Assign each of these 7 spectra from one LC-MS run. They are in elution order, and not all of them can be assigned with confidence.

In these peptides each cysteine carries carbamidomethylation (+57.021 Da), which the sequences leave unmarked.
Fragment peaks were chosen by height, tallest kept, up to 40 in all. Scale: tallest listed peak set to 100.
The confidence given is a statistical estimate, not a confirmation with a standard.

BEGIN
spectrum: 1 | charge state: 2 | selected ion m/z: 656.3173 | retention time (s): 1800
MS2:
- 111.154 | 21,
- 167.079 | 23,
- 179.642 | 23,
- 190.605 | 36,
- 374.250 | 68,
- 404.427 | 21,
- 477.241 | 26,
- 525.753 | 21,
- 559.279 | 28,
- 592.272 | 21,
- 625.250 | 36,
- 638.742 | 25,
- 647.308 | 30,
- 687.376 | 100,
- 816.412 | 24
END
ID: AATDHEPTDARK (prob. 90%)
Share of listed intensity explained: 61%
Peaks accounted for:
374.250 y3
477.241 y8^2+
525.753 y9-H2O^2+
625.250 b6
647.308 parent-H2O^2+
687.376 y6
816.412 y7

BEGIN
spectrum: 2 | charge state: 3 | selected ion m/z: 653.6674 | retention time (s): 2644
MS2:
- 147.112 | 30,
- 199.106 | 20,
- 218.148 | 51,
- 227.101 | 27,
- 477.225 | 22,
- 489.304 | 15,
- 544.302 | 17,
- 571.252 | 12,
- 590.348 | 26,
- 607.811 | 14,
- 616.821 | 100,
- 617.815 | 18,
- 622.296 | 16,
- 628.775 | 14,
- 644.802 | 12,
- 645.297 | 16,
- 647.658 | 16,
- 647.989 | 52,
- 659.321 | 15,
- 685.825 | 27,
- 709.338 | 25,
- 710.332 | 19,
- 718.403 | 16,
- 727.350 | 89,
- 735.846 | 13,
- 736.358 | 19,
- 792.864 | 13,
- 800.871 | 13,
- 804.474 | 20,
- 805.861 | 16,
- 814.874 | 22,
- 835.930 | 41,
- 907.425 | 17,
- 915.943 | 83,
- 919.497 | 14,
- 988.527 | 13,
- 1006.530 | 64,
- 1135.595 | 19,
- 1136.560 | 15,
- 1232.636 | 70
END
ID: KCTVTHPESDTLTGTIAK (prob. 99%)
Share of listed intensity explained: 81%
Peaks accounted for:
147.112 y1
199.106 int. PE-CO
218.148 y2
227.101 int. PE
477.225 b8^2+
489.304 y5
590.348 y6
607.811 y12-H2O^2+
616.821 y12^2+
628.775 b11^2+
647.658 parent-H2O^3+
647.989 parent-NH3^3+
709.338 b6-H2O
710.332 b6-NH3
727.350 b6
735.846 b13^2+
804.474 y8
805.861 b15-H2O^2+
814.874 b15^2+
835.930 y16^2+
907.425 y17-NH3^2+
915.943 y17^2+
919.497 y9
988.527 y10-H2O
1006.530 y10
1135.595 y11
1232.636 y12

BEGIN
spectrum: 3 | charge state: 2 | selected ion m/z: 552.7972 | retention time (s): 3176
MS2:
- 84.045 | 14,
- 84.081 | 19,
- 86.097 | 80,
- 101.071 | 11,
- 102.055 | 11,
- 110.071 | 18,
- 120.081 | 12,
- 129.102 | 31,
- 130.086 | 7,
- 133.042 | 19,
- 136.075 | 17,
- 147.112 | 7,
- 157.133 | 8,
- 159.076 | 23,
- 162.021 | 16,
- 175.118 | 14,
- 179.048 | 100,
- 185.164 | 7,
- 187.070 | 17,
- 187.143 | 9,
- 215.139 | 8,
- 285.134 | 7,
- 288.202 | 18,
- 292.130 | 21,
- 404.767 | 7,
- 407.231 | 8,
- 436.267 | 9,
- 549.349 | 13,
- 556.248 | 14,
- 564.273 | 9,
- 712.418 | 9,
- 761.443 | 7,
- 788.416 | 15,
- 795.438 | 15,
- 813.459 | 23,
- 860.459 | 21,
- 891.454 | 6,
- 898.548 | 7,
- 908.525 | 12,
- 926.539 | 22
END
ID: KGHLLYTLC (prob. 50%) / KGHLIYTLC (prob. 50%)
Peaks accounted for (best match):
84.081 imm(K-NH3)
86.097 imm(L/I)
110.071 imm(H)
133.042 imm(C(cam))
136.075 imm(Y)
179.048 y1
187.143 int. TL-CO
215.139 int. TL
292.130 y2
407.231 b7^2+
436.267 b4
549.349 b5
556.248 y4
712.418 b6
795.438 b7-H2O
813.459 b7
898.548 a8
908.525 b8-H2O
926.539 b8

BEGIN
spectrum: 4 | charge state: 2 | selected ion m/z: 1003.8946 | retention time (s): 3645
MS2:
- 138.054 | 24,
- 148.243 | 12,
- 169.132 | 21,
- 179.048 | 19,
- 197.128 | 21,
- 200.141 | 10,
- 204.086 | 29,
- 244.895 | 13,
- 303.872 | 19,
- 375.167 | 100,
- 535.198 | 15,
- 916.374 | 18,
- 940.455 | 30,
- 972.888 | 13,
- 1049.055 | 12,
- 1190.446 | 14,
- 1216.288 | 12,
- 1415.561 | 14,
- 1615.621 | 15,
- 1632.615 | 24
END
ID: APGSSLGCGEGCGPQGCPVC (prob. 90%)
Share of listed intensity explained: 56%
Peaks accounted for:
169.132 int. PV-CO
179.048 y1
197.128 int. PV
375.167 y3
535.198 y4
916.374 b10
1190.446 b13
1415.561 b15
1632.615 b17

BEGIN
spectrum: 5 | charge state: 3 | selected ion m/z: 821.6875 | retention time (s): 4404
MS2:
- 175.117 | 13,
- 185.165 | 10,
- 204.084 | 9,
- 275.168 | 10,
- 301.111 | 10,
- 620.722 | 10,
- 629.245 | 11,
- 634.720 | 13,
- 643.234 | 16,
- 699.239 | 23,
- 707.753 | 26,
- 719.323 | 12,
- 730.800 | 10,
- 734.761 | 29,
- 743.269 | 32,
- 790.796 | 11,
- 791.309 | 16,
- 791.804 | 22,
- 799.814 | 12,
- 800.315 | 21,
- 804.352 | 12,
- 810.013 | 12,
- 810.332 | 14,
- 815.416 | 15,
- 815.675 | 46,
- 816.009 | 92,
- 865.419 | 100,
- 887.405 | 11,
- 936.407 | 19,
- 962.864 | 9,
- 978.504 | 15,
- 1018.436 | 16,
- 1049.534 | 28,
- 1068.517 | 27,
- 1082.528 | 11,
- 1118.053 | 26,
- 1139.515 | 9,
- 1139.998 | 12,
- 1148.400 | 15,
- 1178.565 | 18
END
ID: no peptide assigned

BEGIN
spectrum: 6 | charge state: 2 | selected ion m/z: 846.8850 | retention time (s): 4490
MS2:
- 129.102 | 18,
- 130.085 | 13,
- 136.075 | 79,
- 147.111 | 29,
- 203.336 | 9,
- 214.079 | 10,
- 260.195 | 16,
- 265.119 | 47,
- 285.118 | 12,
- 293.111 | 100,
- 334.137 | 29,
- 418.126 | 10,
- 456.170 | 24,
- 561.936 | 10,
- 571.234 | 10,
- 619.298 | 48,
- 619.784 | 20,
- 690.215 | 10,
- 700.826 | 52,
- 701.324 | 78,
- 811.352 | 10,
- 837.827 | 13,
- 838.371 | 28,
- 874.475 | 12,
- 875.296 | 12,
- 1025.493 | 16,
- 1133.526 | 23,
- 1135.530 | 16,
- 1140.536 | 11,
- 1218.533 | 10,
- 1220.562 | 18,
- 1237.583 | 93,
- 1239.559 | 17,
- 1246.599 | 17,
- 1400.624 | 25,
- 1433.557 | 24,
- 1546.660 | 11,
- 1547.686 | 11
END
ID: YEYPDELQCVNLK + a sodium ion in place of a proton (+21.982 Da) (site open) (prob. 90%)
Peaks accounted for:
129.102 y1-H2O
130.085 y1-NH3
136.075 imm(Y)
147.111 y1
260.195 y2
265.119 a2
293.111 b2
456.170 b3
619.298 y10^2+
700.826 y11^2+
701.324 y11^2+ M+1
838.371 parent-NH3^2+
874.475 y7
1025.493 y8
1140.536 y9
1220.562 y10-NH3
1237.583 y10
1400.624 y11
1433.557 b11
1546.660 b12

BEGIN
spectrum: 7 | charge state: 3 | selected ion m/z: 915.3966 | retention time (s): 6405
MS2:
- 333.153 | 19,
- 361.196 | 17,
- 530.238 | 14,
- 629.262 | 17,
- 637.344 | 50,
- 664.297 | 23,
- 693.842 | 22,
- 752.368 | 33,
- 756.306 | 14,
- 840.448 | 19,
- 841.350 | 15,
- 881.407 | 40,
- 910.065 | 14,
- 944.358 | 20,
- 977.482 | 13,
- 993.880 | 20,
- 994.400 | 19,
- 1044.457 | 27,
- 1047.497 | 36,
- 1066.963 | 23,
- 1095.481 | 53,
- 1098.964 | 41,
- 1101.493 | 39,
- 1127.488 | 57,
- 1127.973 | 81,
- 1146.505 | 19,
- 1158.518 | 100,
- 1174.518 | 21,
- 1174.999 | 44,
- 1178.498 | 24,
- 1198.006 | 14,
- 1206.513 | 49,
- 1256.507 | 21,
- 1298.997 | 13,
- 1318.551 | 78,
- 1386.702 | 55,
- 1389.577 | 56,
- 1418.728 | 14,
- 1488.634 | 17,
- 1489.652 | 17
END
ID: FGQGTGPIVM[Oxidation]DDVACGGYEDYLWR, carrying a sodium ion in place of a proton (+21.982 Da) at an undetermined site (prob. 90%)
Peaks accounted for:
333.153 b3
361.196 y2
530.238 b6-H2O
637.344 y4
752.368 y5
881.407 y6
944.358 y15^2+
993.880 y16^2+
1044.457 y7
1066.963 y18-CH4SO^2+
1095.481 y19-CH4SO^2+
1098.964 y18^2+
1101.493 y8
1127.488 y19^2+
1158.518 y9
1198.006 y21-NH3^2+
1206.513 y21^2+
1256.507 b12
1318.551 y10
1389.577 y11
1488.634 y12

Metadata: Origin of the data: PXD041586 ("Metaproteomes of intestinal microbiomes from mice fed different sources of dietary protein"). Study of how the source of dietary protein changes gut microbiota composition and function in mice, using metaproteomics of fecal samples. Conventional and germ-free C57BL/6J mice were fed a series of defined diets (soy, casein, brown rice, yeast, pea, egg white protein at 20% or 40%) for one week each, with feces collected at the end of each week. Conditions of this sample: strain: C57BL/6J; material: feces; treatment: 20% casein protein diet. Cleavage enzyme: trypsin. Tandem mass spectra were obtained on Q Exactive HF by means of HCD fragmentation.